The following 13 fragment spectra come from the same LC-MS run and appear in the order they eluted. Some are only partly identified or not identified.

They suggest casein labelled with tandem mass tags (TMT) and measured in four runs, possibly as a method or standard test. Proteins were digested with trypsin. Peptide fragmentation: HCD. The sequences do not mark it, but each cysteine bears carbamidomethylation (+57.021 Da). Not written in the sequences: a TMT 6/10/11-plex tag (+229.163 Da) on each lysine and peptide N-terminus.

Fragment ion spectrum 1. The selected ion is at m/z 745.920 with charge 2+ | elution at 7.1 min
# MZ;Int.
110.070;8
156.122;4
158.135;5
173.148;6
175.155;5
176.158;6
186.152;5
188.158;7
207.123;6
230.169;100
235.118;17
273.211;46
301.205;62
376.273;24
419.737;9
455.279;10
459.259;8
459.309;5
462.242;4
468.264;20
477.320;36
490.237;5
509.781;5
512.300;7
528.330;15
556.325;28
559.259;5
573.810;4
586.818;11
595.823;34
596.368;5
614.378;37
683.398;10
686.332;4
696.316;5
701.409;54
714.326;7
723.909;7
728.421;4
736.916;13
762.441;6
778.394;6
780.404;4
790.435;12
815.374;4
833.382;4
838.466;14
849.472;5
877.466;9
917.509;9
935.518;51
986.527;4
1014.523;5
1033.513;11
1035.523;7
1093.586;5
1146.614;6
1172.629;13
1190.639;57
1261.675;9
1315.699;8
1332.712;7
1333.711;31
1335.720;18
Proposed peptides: {"APGTPHSHTK": 0.99}
Monoisotopic mass: 1489.8407 Da; Order taken from the database: none
Identified fragments: [(110.070, "imm(H)"), (207.123, "internal PH-CO"), (230.169, "cleaved tag"), (235.118, "internal PH"), (273.211, "a_1"), (301.205, "b_1"), (376.273, "y_1"), (419.737, "y_5++"), (455.279, "b_3"), (459.259, "y_6-H2O++"), (459.309, "y_2-H2O"), (468.264, "y_6++"), (477.320, "y_2"), (490.237, "internal PGTPH"), (509.781, "y_7-H2O++"), (528.330, "a_4"), (556.325, "b_4"), (586.818, "y_9-H2O++"), (595.823, "y_9++"), (596.368, "y_3-H2O"), (614.378, "y_3"), (683.398, "y_4-H2O"), (701.409, "y_4"), (736.916, "precursor-H2O++"), (762.441, "a_6"), (790.435, "b_6"), (838.466, "y_5"), (849.472, "a_7"), (877.466, "b_7"), (917.509, "y_6-H2O"), (935.518, "y_6"), (986.527, "a_8"), (1014.523, "b_8"), (1093.586, "y_8"), (1172.629, "y_9-H2O"), (1190.639, "y_9")]

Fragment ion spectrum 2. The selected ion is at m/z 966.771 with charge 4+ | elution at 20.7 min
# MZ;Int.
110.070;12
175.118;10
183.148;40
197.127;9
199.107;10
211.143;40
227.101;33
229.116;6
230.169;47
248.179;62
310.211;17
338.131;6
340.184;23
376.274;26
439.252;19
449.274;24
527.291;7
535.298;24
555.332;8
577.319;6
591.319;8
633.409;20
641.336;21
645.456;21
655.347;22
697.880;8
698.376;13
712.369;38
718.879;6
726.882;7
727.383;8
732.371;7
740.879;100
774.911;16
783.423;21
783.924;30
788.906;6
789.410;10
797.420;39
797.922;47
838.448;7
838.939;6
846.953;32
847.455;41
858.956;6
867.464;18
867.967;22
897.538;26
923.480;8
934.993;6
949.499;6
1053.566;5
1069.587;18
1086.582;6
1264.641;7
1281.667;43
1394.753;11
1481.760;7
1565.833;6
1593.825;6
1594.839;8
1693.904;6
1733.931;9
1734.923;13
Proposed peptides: {"YSGCLKDIEISRTPYNILSSPDYVGVTK at M+1": 0.45}
Identified fragments: [(230.169, "cleaved tag"), (376.274, "y_1"), (633.409, "y_4"), (641.336, "y_10++"), (697.880, "y_11++"), (698.376, "b_8++"), (1264.641, "y_10-NH3"), (1281.667, "y_10"), (1394.753, "y_11"), (1693.904, "b_26++")]

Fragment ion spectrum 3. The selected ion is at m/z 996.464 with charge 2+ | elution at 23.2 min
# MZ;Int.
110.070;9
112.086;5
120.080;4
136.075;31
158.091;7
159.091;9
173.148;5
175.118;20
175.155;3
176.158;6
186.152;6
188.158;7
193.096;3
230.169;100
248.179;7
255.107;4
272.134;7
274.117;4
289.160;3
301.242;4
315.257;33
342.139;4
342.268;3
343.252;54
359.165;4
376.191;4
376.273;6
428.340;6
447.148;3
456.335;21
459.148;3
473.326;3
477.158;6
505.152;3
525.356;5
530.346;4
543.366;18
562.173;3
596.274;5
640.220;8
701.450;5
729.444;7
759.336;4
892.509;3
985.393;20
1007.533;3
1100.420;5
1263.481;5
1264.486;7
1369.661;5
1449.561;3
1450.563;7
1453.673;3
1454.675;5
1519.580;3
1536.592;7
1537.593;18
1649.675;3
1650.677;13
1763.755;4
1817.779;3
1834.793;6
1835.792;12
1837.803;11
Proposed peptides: {"LISWYDN[-17.0265]EYGYSNR": 0.75}
Identified fragments: [(112.086, "imm(R-NH3)"), (136.075, "imm(Y)"), (158.091, "y_1-NH3"), (159.091, "imm(W)"), (175.118, "y_1"), (230.169, "cleaved tag"), (272.134, "y_2-NH3"), (274.117, "internal SW"), (289.160, "y_2"), (315.257, "a_1"), (343.252, "b_1"), (359.165, "y_3-NH3"), (376.191, "y_3"), (428.340, "a_2"), (447.148, "internal N[-17.0265]EYG"), (456.335, "b_2"), (505.152, "internal YDN[-17.0265]E"), (525.356, "b_3-H2O"), (543.366, "b_3"), (596.274, "y_5"), (701.450, "a_4"), (729.444, "b_4"), (759.336, "y_6"), (892.509, "b_5"), (985.393, "y_8"), (1007.533, "b_6"), (1100.420, "y_9"), (1263.481, "y_10"), (1449.561, "y_11"), (1453.673, "b_10"), (1536.592, "y_12"), (1649.675, "y_13")]

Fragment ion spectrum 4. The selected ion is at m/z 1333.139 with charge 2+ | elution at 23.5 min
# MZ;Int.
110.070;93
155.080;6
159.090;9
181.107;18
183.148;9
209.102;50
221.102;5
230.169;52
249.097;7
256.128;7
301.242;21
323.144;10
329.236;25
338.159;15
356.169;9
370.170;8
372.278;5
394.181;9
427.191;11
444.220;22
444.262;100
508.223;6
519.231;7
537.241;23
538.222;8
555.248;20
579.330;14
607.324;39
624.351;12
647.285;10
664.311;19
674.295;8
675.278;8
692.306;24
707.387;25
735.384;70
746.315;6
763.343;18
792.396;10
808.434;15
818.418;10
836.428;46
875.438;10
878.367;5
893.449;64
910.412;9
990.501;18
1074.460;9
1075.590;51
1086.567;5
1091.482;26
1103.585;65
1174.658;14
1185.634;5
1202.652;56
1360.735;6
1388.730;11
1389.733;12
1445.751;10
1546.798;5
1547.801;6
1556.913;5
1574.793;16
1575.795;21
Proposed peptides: {"VDYQTGPIVWGEPGTNGQHAFY": 0.99}
Monoisotopic mass: 2664.2812 Da; Order taken from the database: P13-Q18, H19-Y22
Identified fragments: [(110.070, "imm(H)"), (155.080, "internal GP"), (159.090, "imm(W)"), (181.107, "internal HA-CO"), (209.102, "internal HA"), (230.169, "cleaved tag"), (256.128, "internal TGP"), (301.242, "a_1"), (323.144, "internal GQH"), (329.236, "b_1"), (356.169, "internal HAF"), (370.170, "internal PGTN"), (394.181, "internal GQHA"), (427.191, "internal PGTNG"), (444.262, "b_2"), (519.231, "y_4-H2O"), (537.241, "y_4"), (555.248, "internal PGTNGQ"), (579.330, "a_3"), (607.324, "b_3"), (707.387, "a_4"), (735.384, "b_4"), (808.434, "a_5"), (818.418, "b_5-H2O"), (836.428, "b_5"), (875.438, "b_6-H2O"), (893.449, "b_6"), (990.501, "b_7"), (1074.460, "y_10-NH3"), (1075.590, "a_8"), (1086.567, "b_8-NH3"), (1091.482, "y_10"), (1103.585, "b_8"), (1174.658, "a_9"), (1185.634, "b_9-NH3"), (1202.652, "b_9"), (1360.735, "a_10"), (1388.730, "b_10"), (1389.733, "b_10 isotope"), (1445.751, "b_11"), (1546.798, "a_12"), (1547.801, "a_12 isotope"), (1574.793, "b_12"), (1575.795, "b_12 isotope")]

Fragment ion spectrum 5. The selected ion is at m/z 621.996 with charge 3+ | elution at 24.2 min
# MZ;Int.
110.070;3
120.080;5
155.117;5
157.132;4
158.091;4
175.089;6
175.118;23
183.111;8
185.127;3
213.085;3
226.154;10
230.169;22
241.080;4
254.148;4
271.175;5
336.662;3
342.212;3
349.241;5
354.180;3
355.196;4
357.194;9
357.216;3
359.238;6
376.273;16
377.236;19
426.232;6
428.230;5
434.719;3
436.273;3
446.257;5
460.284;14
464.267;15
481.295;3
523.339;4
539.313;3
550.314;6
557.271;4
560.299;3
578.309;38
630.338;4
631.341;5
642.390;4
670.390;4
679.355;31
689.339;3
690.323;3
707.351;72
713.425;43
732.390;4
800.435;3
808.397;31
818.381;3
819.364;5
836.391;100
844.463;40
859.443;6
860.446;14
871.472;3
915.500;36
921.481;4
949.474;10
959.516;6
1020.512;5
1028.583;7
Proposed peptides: {"FSNEEIAMAT[-18.0106]VTALR": 0.90}
Monoisotopic mass: 1862.9763 Da; Order taken from the database: T10-V11, A13-L14
Identified fragments: [(120.080, "imm(F)"), (155.117, "internal T[-18.0106]V-CO"), (157.132, "internal IA-CO"), (158.091, "y_1-NH3"), (175.118, "y_1"), (183.111, "internal T[-18.0106]V"), (185.127, "internal IA"), (230.169, "cleaved tag"), (254.148, "internal AT[-18.0106]V"), (271.175, "y_2-NH3"), (342.212, "y_3-NH3"), (349.241, "a_1"), (355.196, "internal AT[-18.0106]VT"), (357.216, "y_7++"), (359.238, "y_3"), (377.236, "b_1"), (436.273, "a_2"), (446.257, "b_2-H2O"), (460.284, "y_4"), (464.267, "b_2"), (550.314, "a_3"), (560.299, "b_3-H2O"), (578.309, "b_3"), (642.390, "y_6"), (679.355, "a_4"), (689.339, "b_4-H2O"), (690.323, "b_4-NH3"), (707.351, "b_4"), (713.425, "y_7"), (808.397, "a_5"), (818.381, "b_5-H2O"), (819.364, "b_5-NH3"), (836.391, "b_5"), (844.463, "y_8"), (915.500, "y_9"), (921.481, "a_6"), (949.474, "b_6"), (1020.512, "b_7"), (1028.583, "y_10")]

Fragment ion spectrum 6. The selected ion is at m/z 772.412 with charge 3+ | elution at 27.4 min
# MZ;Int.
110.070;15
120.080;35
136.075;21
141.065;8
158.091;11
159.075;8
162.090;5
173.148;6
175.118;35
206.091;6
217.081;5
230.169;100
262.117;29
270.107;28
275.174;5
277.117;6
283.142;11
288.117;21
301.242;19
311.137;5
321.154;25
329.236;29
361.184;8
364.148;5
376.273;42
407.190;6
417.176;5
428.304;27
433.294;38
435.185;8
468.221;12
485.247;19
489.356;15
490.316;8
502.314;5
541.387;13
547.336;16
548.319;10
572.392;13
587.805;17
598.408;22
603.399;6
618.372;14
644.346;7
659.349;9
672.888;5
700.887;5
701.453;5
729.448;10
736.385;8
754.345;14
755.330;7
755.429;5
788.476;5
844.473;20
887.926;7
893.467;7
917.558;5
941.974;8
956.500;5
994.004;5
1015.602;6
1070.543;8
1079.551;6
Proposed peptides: {"VVIGMDVAASEFYRN[+0.9840]GK": 0.90}
Monoisotopic mass: 2314.2397 Da; Order taken from the database: V7-R14
Identified fragments: [(120.080, "imm(F)"), (136.075, "imm(Y)"), (230.169, "cleaved tag"), (270.107, "internal ASE-H2O"), (288.117, "internal ASE"), (301.242, "a_1"), (329.236, "b_1"), (364.148, "internal SEF"), (376.273, "y_1"), (417.176, "internal IGMD"), (428.304, "b_2"), (433.294, "y_2"), (435.185, "internal ASEF"), (541.387, "b_3"), (548.319, "y_3"), (598.408, "b_4"), (701.453, "a_5"), (729.448, "b_5"), (736.385, "y_11++"), (844.473, "b_6"), (887.926, "y_14++"), (941.974, "b_15++"), (994.004, "y_16++")]

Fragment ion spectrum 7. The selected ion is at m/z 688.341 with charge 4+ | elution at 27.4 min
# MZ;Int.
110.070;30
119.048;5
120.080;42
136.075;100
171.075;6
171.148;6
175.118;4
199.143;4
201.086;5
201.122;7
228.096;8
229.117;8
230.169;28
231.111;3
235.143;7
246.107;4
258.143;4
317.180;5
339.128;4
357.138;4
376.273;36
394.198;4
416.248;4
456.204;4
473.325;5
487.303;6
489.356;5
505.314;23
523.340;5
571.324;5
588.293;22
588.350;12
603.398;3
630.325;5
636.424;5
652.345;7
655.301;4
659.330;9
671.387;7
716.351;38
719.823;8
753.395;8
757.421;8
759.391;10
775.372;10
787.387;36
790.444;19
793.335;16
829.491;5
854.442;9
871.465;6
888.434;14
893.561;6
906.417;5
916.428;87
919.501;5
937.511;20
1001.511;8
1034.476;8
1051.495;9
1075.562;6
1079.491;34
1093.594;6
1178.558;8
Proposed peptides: {"WGDAGAEYVVESTGNFTTMEK": 0.90}
Monoisotopic mass: 2749.3311 Da; Order taken from the database: G2-D3, V10-M19
Identified fragments: [(120.080, "imm(F)"), (136.075, "imm(Y)"), (171.148, "internal VV-CO"), (199.143, "internal VV"), (201.086, "internal AE"), (201.122, "internal VE-CO"), (228.096, "internal STG-H2O"), (229.117, "internal VE"), (230.169, "cleaved tag"), (246.107, "internal STG"), (376.273, "y_1"), (416.248, "b_1"), (487.303, "y_2-H2O"), (505.314, "y_2"), (588.293, "b_3"), (659.330, "b_4"), (716.351, "b_5"), (759.391, "a_6"), (787.387, "b_6"), (888.434, "a_7"), (916.428, "b_7"), (1051.495, "a_8"), (1079.491, "b_8"), (1178.558, "b_9")]

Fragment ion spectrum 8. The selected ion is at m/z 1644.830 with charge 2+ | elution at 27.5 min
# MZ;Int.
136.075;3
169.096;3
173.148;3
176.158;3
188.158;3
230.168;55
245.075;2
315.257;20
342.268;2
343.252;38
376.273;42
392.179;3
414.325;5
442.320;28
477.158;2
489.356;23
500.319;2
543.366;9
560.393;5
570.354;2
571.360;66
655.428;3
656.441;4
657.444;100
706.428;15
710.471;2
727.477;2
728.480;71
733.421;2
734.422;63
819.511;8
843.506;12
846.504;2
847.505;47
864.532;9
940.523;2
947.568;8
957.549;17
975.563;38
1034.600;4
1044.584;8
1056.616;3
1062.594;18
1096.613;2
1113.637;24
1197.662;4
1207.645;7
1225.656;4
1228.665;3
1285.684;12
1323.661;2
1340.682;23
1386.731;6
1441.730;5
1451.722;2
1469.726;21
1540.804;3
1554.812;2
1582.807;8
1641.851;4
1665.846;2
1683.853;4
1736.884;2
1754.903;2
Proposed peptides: {"IVEYLQSYDEITAM[+15.9949]TGDGVNDAPALK at M+1": 0.99}
Monoisotopic mass: 3286.6685 Da; Order taken from the database: none
Identified fragments: [(136.075, "imm(Y)"), (169.096, "internal AP"), (230.168, "cleaved tag"), (245.075, "internal DE"), (315.257, "a_1"), (343.252, "b_1"), (376.273, "y_1"), (392.179, "internal VEY"), (414.325, "a_2"), (442.320, "b_2"), (489.356, "y_2"), (543.366, "a_3"), (560.393, "y_3"), (571.360, "b_3"), (657.444, "y_4"), (706.428, "a_4"), (728.480, "y_5"), (734.422, "b_4"), (819.511, "a_5"), (843.506, "y_6"), (847.505, "b_5"), (940.523, "y_7-NH3"), (947.568, "a_6"), (957.549, "y_7"), (975.563, "b_6"), (1034.600, "a_7"), (1044.584, "b_7-H2O"), (1056.616, "y_8"), (1062.594, "b_7"), (1096.613, "y_9-NH3"), (1113.637, "y_9"), (1197.662, "a_8"), (1207.645, "b_8-H2O"), (1225.656, "b_8"), (1228.665, "y_10"), (1285.684, "y_11"), (1323.661, "b_9-NH3"), (1340.682, "b_9"), (1386.731, "y_12"), (1441.730, "a_10"), (1451.722, "b_10-H2O"), (1469.726, "b_10"), (1540.804, "y_14-CH4SO"), (1554.812, "a_11"), (1582.807, "b_11"), (1641.851, "y_15-CH4SO"), (1665.846, "b_12-H2O"), (1683.853, "b_12"), (1736.884, "b_13-H2O"), (1754.903, "b_13")]

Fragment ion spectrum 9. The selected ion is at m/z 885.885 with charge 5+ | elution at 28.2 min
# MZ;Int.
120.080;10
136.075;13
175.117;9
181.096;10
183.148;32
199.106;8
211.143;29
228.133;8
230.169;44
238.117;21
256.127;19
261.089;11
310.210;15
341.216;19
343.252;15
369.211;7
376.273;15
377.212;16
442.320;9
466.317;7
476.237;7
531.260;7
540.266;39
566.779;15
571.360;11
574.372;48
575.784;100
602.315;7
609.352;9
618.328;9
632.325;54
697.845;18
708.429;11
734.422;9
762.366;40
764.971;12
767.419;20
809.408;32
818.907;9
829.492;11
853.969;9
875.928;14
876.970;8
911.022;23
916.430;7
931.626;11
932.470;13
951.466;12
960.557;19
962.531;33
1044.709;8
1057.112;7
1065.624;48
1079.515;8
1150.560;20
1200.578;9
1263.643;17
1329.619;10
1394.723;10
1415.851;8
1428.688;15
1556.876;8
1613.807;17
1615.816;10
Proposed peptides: {"HLEGMSDQAIM[+15.9949]ELNLPTGIPIVYELNQELKPTK": 0.40, "HLEGM[+15.9949]SDQAIMELNLPTGIPIVYELNQELKPTK": 0.40, "HLEGMSDQAIMELNLP[+15.9949]TGIPIVYELNQELKPTK": 0.05}
Identified fragments under the best match: [(136.075, "imm(Y)"), (230.169, "cleaved tag"), (238.117, "internal PTG-H2O"), (256.127, "internal PTG"), (310.210, "internal PIV"), (341.216, "internal LNL"), (369.211, "internal LPTG"), (376.273, "y_1"), (466.317, "y_4++"), (574.372, "y_3"), (602.315, "internal PIVYE"), (609.352, "b_3"), (708.429, "y_8++"), (764.971, "y_9++"), (829.492, "y_10++"), (911.022, "y_11++"), (931.626, "y_4"), (960.557, "y_12++"), (1044.709, "y_5"), (1057.112, "y_14-NH3++"), (1065.624, "y_14++"), (1415.851, "y_8")]

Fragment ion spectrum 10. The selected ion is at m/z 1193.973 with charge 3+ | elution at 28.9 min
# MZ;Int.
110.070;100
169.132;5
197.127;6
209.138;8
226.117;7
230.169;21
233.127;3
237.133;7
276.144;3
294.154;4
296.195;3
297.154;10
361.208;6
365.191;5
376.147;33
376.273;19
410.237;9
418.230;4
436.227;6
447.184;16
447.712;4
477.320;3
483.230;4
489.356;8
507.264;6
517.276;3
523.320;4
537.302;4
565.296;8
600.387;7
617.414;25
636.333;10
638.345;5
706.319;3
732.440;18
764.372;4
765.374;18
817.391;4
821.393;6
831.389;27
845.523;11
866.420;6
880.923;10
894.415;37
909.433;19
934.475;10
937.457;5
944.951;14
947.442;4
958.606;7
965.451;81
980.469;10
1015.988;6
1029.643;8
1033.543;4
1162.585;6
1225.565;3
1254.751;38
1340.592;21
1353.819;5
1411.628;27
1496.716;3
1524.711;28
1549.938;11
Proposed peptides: {"MGFAEEAPYDAIHVGAAAPVVPQALIDQLK": 0.99}
Monoisotopic mass: 3578.9213 Da; Order taken from the database: P8-Y9, P19-V20, P22-Q23
Identified fragments: [(110.070, "imm(H)"), (169.132, "internal PV-CO"), (197.127, "internal PV"), (209.138, "internal HV-CO"), (226.117, "internal PQ"), (230.169, "cleaved tag"), (237.133, "internal HV"), (294.154, "internal HVG"), (296.195, "internal PVV"), (297.154, "internal PQA"), (361.208, "b_1"), (365.191, "internal HVGA"), (376.147, "internal PYD"), (376.273, "y_1"), (410.237, "internal PQAL"), (418.230, "b_2"), (447.184, "internal APYD"), (489.356, "y_2"), (523.320, "internal PQALI"), (537.302, "a_3"), (565.296, "b_3"), (600.387, "y_3-NH3"), (617.414, "y_3"), (636.333, "b_4"), (638.345, "internal PQALID"), (732.440, "y_4"), (765.374, "b_5"), (831.389, "b_13++"), (845.523, "y_5"), (866.420, "a_6"), (880.923, "b_14++"), (894.415, "b_6"), (909.433, "b_15++"), (937.457, "a_7"), (944.951, "b_16++"), (947.442, "b_7-H2O"), (958.606, "y_6"), (965.451, "b_7"), (980.469, "b_17++"), (1015.988, "b_18++"), (1029.643, "y_7"), (1225.565, "b_9"), (1254.751, "y_9"), (1340.592, "b_10"), (1353.819, "y_10"), (1411.628, "b_11"), (1496.716, "a_12"), (1524.711, "b_12"), (1549.938, "y_12")]

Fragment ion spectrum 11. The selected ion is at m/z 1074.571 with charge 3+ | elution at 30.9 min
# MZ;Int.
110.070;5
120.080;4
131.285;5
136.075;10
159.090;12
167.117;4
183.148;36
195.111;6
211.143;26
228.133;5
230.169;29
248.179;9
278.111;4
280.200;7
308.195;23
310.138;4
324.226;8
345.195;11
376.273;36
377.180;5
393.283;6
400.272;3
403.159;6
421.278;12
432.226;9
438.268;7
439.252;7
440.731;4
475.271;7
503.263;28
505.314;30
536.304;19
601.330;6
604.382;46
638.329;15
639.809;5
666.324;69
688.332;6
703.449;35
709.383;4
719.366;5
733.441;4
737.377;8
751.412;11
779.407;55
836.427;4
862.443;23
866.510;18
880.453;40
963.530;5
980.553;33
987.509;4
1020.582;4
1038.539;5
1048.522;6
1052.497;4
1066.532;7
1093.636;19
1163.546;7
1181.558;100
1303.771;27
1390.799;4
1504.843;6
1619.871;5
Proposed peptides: {"DSAYITWDPPIIDGGSPIINYVVEK at M+1": 0.99}
Monoisotopic mass: 3219.7109 Da; Order taken from the database: P9-I12, P17-I18
Identified fragments: [(136.075, "imm(Y)"), (159.090, "imm(W)"), (167.117, "internal PP-CO"), (183.148, "internal PI-CO"), (195.111, "internal PP"), (211.143, "internal PI"), (228.133, "internal IN"), (230.169, "cleaved tag"), (278.111, "internal NY"), (308.195, "internal PPI"), (310.138, "internal DPP"), (324.226, "internal PII"), (345.195, "b_1"), (376.273, "y_1"), (377.180, "internal NYV"), (403.159, "internal TWD"), (421.278, "internal PPII"), (432.226, "b_2"), (438.268, "internal PIIN"), (439.252, "internal PIID"), (475.271, "a_3"), (503.263, "b_3"), (505.314, "y_2"), (536.304, "internal PPIID"), (601.330, "internal PIINY"), (604.382, "y_3"), (638.329, "a_4"), (666.324, "b_4"), (703.449, "y_4"), (751.412, "a_5"), (779.407, "b_5"), (862.443, "b_6-H2O"), (866.510, "y_5"), (880.453, "b_6"), (963.530, "y_6-NH3"), (980.553, "y_6"), (1020.582, "y_17++"), (1038.539, "a_7"), (1048.522, "b_7-H2O"), (1066.532, "b_7"), (1093.636, "y_7"), (1163.546, "b_8-H2O"), (1181.558, "b_8"), (1303.771, "y_9"), (1390.799, "y_10"), (1504.843, "y_12"), (1619.871, "y_13")]

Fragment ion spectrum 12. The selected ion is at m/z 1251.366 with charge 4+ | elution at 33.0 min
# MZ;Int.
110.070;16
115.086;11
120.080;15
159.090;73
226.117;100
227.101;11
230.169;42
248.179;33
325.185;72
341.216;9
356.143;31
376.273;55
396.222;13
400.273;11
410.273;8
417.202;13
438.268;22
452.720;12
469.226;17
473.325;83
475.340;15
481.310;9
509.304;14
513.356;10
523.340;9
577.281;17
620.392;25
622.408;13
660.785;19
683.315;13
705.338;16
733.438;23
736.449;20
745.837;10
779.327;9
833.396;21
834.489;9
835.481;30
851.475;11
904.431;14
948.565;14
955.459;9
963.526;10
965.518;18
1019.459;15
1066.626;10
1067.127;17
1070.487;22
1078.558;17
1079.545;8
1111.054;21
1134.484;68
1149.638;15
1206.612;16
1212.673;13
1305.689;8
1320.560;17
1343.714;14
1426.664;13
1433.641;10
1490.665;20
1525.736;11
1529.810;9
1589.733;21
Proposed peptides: {"EAM[+15.9949]QQADDWLGVPQVIAPEEIVDPNVDEHSVMTYLSQFPK at M+2": 0.90}
Monoisotopic mass: 4999.4665 Da; Order taken from the database: E1-M3, P13-D23, P24-H29, S30-V31, T33-Y34, S36-Q37
Identified fragments: [(110.070, "imm(H)"), (120.080, "imm(F)"), (159.090, "imm(W)"), (226.117, "internal PQ"), (227.101, "internal PE"), (230.169, "cleaved tag"), (325.185, "internal VPQ"), (341.216, "internal QVI"), (356.143, "internal PEE"), (376.273, "y_1"), (438.268, "internal PQVI"), (469.226, "internal PEEI"), (473.325, "y_2"), (509.304, "internal PQVIA"), (577.281, "b_3"), (620.392, "y_3"), (683.315, "internal PEEIVD"), (705.338, "b_4"), (833.396, "b_5"), (835.481, "y_5"), (904.431, "b_6"), (948.565, "y_6"), (955.459, "b_7-CH4SO"), (1019.459, "b_7"), (1070.487, "b_8-CH4SO"), (1111.054, "y_17++"), (1134.484, "b_8"), (1212.673, "y_8"), (1320.560, "b_9"), (1343.714, "y_9"), (1426.664, "b_11-CH4SO"), (1433.641, "b_10"), (1490.665, "b_11"), (1525.736, "b_12-CH4SO"), (1529.810, "y_11"), (1589.733, "b_12")]

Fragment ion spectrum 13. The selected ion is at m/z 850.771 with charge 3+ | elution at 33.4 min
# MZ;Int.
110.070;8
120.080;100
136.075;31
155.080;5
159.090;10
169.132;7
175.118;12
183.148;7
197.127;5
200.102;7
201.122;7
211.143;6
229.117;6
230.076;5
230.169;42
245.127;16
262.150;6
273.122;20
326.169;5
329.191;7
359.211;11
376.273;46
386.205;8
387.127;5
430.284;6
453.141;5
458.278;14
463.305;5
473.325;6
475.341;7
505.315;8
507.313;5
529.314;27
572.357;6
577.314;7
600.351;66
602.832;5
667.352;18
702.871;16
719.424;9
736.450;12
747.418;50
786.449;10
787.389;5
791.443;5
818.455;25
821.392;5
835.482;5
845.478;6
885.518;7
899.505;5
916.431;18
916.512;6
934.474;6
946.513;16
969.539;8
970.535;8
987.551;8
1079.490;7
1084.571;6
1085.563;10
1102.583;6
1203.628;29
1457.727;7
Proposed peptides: no peptide assigned